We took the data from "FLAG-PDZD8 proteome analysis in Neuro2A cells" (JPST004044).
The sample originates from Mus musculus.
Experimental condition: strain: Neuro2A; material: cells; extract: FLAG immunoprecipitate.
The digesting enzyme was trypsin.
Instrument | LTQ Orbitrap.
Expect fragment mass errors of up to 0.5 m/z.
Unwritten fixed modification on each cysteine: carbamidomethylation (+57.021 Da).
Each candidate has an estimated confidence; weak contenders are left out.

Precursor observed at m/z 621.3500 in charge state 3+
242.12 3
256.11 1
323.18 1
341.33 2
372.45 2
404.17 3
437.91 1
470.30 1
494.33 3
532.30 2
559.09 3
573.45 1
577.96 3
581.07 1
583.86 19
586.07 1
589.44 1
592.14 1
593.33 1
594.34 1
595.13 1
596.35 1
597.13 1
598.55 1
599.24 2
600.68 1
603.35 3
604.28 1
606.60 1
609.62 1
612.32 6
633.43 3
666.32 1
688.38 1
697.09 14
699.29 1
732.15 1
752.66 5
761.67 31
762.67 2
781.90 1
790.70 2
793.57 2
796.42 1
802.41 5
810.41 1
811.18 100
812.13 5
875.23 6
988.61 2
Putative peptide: IKVEFEELLQTKTAGR 99%
Molecular formula: C83H140N22O26
Calculated monoisotopic mass: 1861.0309 Da
Precursor error: -1.5 ppm
Explained intensity: 71%
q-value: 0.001
Species: Mus musculus
Residues the ladder does not order: V3-E4, F5-E6, L9-Q10, T13-R16
Identified fragments: 242.12 b2; 404.17 y4; 494.33 y9++; 532.30 y5; 559.09 y10++; 583.86 y15+++; 633.43 y6; 697.09 y12++; 761.67 y13++ or y7; 811.18 y14++; 988.61 b8